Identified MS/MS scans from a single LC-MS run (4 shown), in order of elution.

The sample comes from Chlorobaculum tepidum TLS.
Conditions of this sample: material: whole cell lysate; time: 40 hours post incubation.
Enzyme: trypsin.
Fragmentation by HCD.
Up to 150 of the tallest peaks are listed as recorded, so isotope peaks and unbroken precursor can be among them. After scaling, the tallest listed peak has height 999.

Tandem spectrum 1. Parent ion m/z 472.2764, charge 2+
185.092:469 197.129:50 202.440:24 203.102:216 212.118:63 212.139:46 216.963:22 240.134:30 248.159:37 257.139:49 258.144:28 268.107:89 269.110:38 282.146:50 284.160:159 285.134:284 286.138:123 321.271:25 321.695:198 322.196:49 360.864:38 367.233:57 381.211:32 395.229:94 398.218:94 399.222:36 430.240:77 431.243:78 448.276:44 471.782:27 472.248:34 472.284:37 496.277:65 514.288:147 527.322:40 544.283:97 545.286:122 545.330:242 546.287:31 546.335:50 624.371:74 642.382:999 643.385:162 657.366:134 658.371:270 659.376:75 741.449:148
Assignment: TTVPPSLTK [99%]
Calculated mass: 942.5386 Da
Source protein: Uncharacterized protein (CT1773, Q8KBL3)
Peak identities: b2-H2O (185.092) | int VP (197.129) | b2 (203.102) | y2 (248.159) | int PPS (282.146) | b3-H2O (284.160) | y6(2+) (321.695) | y6(2+) 13C (322.196) | b4-H2O (381.211) | int TVPP (395.229) | int PSLT (399.222) | y4 (448.276) | b5 (496.277) | y5-H2O (527.322) | y5 (545.330) | y5 13C (546.335) | y6-H2O (624.371) | y6 (642.382) | y6 13C (643.385) | y7 (741.449)
Probable co-eluting peptide: FHINPTGR (2+, m/z 471.25): b2 (285.134) | b3 (398.218) | y4 (430.240) | y5 (544.283) | y6 (657.366)

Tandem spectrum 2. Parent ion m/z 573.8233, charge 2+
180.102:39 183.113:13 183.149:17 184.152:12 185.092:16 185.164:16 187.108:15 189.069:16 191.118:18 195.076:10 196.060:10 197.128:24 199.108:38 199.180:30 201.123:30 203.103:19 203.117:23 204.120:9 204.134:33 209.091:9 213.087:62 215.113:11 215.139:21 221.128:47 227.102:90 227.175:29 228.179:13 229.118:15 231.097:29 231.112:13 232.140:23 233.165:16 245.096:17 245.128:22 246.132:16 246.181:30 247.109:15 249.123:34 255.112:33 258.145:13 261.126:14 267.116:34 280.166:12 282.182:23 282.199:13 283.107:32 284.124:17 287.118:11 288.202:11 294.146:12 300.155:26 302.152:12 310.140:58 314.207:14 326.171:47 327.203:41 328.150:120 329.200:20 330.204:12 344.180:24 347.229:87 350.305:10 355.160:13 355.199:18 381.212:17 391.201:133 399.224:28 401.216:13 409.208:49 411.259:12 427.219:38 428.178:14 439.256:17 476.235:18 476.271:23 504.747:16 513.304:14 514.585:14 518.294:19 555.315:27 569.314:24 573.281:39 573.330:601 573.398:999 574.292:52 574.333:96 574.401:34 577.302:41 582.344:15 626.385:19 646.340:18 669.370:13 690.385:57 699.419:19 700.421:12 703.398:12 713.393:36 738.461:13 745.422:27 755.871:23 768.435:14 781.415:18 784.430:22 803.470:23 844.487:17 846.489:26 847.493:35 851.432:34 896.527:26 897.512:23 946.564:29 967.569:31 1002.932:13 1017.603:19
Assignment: ETLLLSVPM[Oxidation]K [99%]
Calculated mass: 1145.6366 Da
Source protein: DUF177 domain-containing protein (CT2111, Q8KAP5)
Peak identities: a2 (203.103) | b2-H2O (213.087) | b2 (231.097) | y2 (294.146) | b3-H2O (326.171) | y3-CH4SO (327.203) | b3 (344.180) | y3 (391.201) | b4-H2O (439.256) | y5-CH4SO (513.304) | y5 (577.302) | y6-CH4SO (626.385) | y6 (690.385) | y7 (803.470) | y9 (1017.603)

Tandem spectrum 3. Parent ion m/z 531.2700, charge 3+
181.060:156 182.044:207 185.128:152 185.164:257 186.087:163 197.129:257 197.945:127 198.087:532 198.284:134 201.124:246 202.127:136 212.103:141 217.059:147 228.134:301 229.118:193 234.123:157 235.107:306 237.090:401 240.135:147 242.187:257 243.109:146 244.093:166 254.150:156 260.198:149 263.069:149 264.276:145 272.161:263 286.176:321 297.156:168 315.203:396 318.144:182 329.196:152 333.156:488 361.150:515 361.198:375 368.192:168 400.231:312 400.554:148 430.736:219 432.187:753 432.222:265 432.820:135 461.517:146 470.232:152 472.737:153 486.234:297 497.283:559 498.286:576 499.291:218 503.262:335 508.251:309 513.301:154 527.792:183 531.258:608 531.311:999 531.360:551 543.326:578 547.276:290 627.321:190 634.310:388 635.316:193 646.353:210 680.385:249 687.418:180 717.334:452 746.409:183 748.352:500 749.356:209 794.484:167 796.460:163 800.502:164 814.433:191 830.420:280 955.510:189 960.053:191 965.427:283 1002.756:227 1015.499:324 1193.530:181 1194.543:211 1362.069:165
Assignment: AM[Oxidation]RPSGTLNAIINAM[Oxidation] [90%]
Calculated mass: 1590.7858 Da
Source protein: Isocitrate dehydrogenase [NADP] (icd, Q8KFH5)
Peak identities: y2 (237.090) | b9(2+) (472.737) | b10(2+) (508.251) | y5-CH4SO (513.301) | b7 (717.334) | b8 (830.420) | b10 (1015.499)

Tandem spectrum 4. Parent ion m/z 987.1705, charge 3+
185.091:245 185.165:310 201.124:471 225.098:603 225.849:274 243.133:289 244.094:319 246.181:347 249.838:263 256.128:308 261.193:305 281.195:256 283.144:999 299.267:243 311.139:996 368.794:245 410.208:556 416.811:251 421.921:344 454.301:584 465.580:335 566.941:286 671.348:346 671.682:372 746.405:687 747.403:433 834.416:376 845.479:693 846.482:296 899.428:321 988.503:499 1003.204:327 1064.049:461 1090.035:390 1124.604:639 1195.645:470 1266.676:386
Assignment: YFVISHSPAYTAQDIAAAAHVSGNELVK [90%]
Calculated mass: 2958.4876 Da
Source protein: YbaK/aminoacyl-tRNA synthetase-associated domain-containing protein (CT1883, Q8KBA6)
Peak identities: int SP (185.091) | int IS (201.124) | int SH (225.098) | int EL (243.133) | int QD (244.094) | y2 (246.181) | int SPA (256.128) | a2 (283.144) | b2 (311.139) | b3 (410.208) | y7 (746.405) | y7 13C (747.403) | b7 (834.416) | y8 (845.479) | y8 13C (846.482) | y11 (1124.604) | y12 (1195.645) | y13 (1266.676)